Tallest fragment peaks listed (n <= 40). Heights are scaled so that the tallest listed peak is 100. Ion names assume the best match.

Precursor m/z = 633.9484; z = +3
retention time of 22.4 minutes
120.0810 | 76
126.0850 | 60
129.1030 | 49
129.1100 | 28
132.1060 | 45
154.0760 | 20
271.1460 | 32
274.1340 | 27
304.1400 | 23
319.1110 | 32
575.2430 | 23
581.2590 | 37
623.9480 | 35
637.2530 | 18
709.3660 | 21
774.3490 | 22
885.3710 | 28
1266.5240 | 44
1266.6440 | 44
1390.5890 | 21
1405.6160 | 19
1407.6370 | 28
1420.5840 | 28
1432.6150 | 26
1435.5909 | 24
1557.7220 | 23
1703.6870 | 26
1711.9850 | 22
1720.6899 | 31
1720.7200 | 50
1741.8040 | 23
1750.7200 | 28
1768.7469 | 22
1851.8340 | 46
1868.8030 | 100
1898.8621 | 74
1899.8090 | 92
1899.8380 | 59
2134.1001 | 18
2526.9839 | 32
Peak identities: no assignments
ID: no confident match
Neutral mass: 1898.823 Da

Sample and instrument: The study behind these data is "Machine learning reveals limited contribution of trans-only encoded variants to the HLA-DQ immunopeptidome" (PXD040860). The specimen is from Homo sapiens. Conditions of this sample: run type: fraction series; strain: IHW09084; material: HLA-homozygous B lymphoblastoid cells; medium: RPMI with 15% fetal bovine serum and sodium pyruvate; extract: HLA-DQ-bound peptides (SPVL3 antibody affinity eluate); fraction: RP-HPLC fraction 23. The peptides were not produced by a protease digestion step. Which instrument? TripleTOF 5600.